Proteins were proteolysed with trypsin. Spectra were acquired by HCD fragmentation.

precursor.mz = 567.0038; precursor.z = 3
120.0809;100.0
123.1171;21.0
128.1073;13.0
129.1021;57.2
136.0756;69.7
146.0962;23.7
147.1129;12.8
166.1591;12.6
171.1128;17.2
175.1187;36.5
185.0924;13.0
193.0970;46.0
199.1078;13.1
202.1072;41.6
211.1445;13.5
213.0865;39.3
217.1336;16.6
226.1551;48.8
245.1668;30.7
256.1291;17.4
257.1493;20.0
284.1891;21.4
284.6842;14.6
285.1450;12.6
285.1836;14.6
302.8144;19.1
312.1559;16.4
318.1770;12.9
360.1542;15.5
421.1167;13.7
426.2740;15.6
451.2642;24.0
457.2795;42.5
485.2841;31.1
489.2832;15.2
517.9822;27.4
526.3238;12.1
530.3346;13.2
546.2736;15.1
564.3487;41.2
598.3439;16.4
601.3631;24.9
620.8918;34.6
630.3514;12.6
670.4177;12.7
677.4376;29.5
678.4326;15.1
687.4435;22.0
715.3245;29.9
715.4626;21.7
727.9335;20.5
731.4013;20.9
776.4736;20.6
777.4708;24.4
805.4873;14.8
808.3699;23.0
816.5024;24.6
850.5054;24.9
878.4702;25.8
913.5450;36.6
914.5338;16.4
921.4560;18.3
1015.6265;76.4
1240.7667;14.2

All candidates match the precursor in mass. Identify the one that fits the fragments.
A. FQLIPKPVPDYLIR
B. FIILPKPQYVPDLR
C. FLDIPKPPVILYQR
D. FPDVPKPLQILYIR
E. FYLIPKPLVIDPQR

D, sequence FPDVPKPLQILYIR. Matched ions (b and y): 3 for A, 2 for B, 2 for C, 12 for D and 2 for E.

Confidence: confident, 99%
Assigned peaks: 120.0809: immonium F; 1015.6265: y8; 136.0756: immonium Y; 564.3487: y4; 175.1187: y1; 620.8918: y10(2+); 677.4376: y5; 517.9822: y13(3+); 451.2642: y3; 776.4736: y13(2+); 727.9335: y12(2+); 217.1336: a2; 312.1559: int. PDV; 360.1542: b3; 805.4873: y6; 1240.7667: y10; 670.4177: y11(2+)